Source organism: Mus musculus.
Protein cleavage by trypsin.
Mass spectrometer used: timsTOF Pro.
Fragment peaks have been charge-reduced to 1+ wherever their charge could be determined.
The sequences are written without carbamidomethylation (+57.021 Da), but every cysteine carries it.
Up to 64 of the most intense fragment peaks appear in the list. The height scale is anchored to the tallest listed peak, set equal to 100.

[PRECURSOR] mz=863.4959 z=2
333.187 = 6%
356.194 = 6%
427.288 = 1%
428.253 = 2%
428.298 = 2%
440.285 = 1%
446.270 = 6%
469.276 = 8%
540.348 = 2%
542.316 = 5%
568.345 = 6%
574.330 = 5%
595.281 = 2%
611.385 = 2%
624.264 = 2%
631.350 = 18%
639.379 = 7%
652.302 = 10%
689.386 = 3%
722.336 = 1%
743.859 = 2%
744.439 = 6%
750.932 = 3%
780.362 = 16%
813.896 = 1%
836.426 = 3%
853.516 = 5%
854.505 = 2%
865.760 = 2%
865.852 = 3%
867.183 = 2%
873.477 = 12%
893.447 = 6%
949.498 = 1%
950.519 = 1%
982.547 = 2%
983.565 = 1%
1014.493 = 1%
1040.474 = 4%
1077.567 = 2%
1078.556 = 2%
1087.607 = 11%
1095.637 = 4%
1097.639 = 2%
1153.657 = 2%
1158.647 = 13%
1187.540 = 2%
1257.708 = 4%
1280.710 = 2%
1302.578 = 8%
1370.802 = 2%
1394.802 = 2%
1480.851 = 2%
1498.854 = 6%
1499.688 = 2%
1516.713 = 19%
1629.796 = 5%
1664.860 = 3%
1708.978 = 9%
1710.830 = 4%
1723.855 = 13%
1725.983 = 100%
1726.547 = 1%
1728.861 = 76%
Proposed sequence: VQQLVAK[hydroxyisobutyryl]ELGQIGTR
Conf.: 0.90
Modified residues: hydroxyisobutyrylation on K7
Mass error: -0.7 ppm
Matched intensity: 51%
Bond coverage: 11 of 14
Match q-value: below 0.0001
Organism: Mus musculus
Stretches of unproven order: V1-Q2, G13-R15
Fragment assignments: 333.187 (y3), 446.270 (y4), 574.330 (y5), 631.350 (y6), 744.439 (y7), 873.477 (y8), 1087.607 (y9), 1158.647 (y10), 1257.708 (y11), 1370.802 (y12), 1498.854 (y13), 356.194 (b3), 469.276 (b4), 568.345 (b5), 639.379 (b6), 853.516 (b7), 982.547 (b8), 1095.637 (b9), 1280.710 (b11), 1480.851 (y13-H2O), 540.348 (a5), 611.385 (a6), 1725.983 (precursor)